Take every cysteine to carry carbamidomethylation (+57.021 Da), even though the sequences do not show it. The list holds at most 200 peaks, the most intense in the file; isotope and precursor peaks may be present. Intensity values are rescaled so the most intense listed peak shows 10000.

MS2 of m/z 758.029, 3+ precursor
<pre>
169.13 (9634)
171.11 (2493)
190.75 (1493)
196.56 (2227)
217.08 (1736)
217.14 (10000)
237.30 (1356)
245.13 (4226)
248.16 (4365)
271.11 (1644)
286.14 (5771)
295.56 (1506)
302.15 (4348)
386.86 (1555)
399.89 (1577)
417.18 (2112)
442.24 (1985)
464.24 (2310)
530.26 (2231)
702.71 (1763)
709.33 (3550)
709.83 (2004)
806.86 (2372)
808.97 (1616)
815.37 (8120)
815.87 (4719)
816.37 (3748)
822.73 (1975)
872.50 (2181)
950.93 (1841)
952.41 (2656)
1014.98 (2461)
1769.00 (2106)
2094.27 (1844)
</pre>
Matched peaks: int(GL) 171.11, int(TD) 217.08, a2 217.14, b2 245.13, y2 248.16, int(GLD) 286.14, b3 302.15, int(MGLD) 417.18, y4 464.24, b5 530.26, y13++ 709.33, y13++ M+1 709.83, y15-NH3++ 806.86, y8 952.41
Putative IDs:
  IMGLDLPDGGHLTHGYMTDTK (0.90)
Modified residues: none
Calculated monoisotopic mass: 2271.0664 Da
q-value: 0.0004
Protein match: Serine hydroxymethyltransferase (SHMT2, A0A671VP96)
Residues: 208-228
Organism: Sparus aurata
Measured neutral mass: 2271.065 Da

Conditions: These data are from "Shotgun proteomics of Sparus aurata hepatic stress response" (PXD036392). organism=Sparus aurata. Recorded for this sample: material: liver; trial: overcrowding; time: 54 days. The digesting enzyme was trypsin. Spectra from Q Exactive.